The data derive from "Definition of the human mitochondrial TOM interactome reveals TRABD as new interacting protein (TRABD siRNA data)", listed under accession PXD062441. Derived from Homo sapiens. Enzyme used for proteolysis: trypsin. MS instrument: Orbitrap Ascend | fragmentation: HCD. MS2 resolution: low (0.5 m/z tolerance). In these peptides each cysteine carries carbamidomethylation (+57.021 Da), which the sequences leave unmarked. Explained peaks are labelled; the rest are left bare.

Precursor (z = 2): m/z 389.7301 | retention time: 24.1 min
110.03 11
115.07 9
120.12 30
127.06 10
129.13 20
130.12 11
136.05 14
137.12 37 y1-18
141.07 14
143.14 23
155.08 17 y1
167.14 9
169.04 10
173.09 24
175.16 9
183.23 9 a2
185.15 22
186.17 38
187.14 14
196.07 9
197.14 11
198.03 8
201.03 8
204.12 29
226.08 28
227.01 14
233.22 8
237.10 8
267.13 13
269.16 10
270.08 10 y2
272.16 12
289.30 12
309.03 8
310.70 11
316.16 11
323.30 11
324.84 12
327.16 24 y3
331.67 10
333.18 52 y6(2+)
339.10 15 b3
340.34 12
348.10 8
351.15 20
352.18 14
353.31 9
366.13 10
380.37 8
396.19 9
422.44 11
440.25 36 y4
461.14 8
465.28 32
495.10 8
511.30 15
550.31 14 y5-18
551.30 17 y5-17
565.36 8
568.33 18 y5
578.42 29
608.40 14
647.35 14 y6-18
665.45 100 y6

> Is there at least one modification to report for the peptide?
Yes, it bears a heavy SILAC label on K7.

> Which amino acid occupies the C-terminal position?
K (lysine).

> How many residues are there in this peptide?
7 residues in total.

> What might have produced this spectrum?
IPQIGDK(+8.01) (secure)

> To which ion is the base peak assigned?
The peak at m/z 665.45 is assigned to y6, which represents the last 6 residues (PQIGDK), charge 1+.

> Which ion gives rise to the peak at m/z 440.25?
At m/z 440.25 the ion is y4, which denotes the last 4 residues (IGDK), charge 1+.

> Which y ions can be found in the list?
y1, y2, y3, y4, y5 and y6.

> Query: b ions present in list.
b3.